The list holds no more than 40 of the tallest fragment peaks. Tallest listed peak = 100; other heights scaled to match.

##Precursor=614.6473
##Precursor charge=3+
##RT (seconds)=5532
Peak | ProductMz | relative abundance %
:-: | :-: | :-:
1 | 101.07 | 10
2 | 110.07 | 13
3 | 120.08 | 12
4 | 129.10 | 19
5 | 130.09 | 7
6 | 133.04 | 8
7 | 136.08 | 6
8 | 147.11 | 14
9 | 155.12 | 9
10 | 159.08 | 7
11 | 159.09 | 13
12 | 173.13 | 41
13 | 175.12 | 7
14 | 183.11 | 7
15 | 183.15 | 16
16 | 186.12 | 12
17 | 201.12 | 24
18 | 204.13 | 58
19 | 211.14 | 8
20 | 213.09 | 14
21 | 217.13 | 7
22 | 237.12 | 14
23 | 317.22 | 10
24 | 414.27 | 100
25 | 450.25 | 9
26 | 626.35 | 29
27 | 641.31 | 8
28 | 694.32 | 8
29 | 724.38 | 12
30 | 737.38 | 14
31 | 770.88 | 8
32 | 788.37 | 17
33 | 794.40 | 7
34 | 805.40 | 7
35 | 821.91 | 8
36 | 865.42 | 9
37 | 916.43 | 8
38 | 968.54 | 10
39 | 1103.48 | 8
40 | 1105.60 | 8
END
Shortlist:
1. ISTGAC[Carbamidomethyl]FHTIQPDPLGK (almost certain)
Mods: carbamidomethylation on C6 | Molecular formula: C81H128N22O25S | Error: +3.2 ppm | Intensity explained: 74% | Cleavages seen: 9 of 16 | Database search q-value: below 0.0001 | Order not fixed by the main ion series: I1-S2, G4-F7, T9-Q11, P12-D13
Fragment annotation: immonium Q (101.07), immonium H (110.07), immonium F (120.08), y1-H2O (129.10), y1-NH3 (130.09), immonium C(cam) (133.04), y1 (147.11), internal-TG (159.08), a2 (173.13), b2-H2O (183.11), internal-PL-CO (183.15), y2-H2O (186.12), b2 (201.12), y2 (204.13), internal-PL (211.14), internal-PD (213.09), y3 (317.22), y4 (414.27), y6 (626.35), y7-NH3 (737.38), y14^2 (770.88), y9 (968.54), y10 (1105.60)

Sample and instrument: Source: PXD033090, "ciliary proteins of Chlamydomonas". Sample species: Chlamydomonas reinhardtii. Sample conditions: strain: 21gr (CC-1690, mt+); genotype: wild type; material: cilia. Digestion of the proteins employed trypsin. The peptide ions were fragmented by HCD; the mass spectrometer was Q Exactive HF.